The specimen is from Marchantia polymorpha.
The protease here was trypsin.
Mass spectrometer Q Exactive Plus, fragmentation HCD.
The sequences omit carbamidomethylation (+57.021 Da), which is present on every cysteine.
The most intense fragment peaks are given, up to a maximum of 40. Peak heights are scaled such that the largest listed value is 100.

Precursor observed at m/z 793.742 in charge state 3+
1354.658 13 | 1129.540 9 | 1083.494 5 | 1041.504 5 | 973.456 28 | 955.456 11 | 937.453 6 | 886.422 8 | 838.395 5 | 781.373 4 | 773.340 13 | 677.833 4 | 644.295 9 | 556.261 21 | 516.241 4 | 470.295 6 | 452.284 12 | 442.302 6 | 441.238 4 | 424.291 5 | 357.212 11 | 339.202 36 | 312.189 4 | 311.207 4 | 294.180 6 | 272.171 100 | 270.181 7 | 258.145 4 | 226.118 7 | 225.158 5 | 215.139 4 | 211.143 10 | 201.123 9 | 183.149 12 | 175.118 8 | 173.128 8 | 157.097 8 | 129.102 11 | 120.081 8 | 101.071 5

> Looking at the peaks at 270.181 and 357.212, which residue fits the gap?
The residue matching the gap of 87.031 is serine (S), residue mass 87.032.

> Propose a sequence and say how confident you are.
GVLSLPITEDPQGVSLEQEDPR
Conf.: 99%
Alternative assignments: none

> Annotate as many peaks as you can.
272.171 = y2 | 339.202 = b4-H2O | 973.456 = y8 | 556.261 = internal PITED | 773.340 = y6 | 1354.658 = y12 | 452.284 = b5-H2O | 183.149 = internal LP-CO | 129.102 = a2 | 357.212 = b4 | 955.456 = y17++ | 211.143 = internal LP | 644.295 = y5 | 1129.540 = y10 | 201.123 = internal LS | 886.422 = y7 | 173.128 = internal LS-CO | 175.118 = y1 | 157.097 = b2 | 226.118 = internal PQ | 270.181 = b3 | 442.302 = a5 | 294.180 = internal PIT-H2O | 470.295 = b5 | 101.071 = Imm-Q | 312.189 = internal PIT | 677.833 = y12++ | 516.241 = y4 | 215.139 = internal IT

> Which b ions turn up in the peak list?
b2, b3, b4 and b5.